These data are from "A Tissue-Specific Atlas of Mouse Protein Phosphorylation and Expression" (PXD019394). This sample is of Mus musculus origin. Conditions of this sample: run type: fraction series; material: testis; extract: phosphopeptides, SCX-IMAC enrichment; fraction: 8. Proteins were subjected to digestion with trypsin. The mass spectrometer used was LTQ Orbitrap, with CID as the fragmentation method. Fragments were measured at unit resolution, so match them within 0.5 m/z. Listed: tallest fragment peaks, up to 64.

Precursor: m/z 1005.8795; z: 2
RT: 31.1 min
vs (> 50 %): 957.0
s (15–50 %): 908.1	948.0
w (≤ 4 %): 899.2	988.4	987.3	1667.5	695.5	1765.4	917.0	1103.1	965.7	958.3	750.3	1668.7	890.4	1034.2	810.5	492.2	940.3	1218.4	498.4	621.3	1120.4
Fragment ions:
y4 492.2
y5 +E 621.3
y6 +E 750.3
b7 908.1
y10-98 1120.4
b6-98 695.5
b7-98 810.5
b7-18 890.4
b14-98 1667.5
y8-98 or b8-17 948.0
parent-98^2+ 957.0
b14-98 13C 1668.7
Potential peptides:
1) RVIENT(ph)DGS(ph)EEEMDAR (prob. 99%)
PTMs: phosphorylation on T6 and phosphorylation on S9
Chemical formula: C72H121N23O38P2S
Calculated monoisotopic mass: 2009.7439 Da
Matched intensity: 88%
Backbone bonds with an ion: 4 of 15
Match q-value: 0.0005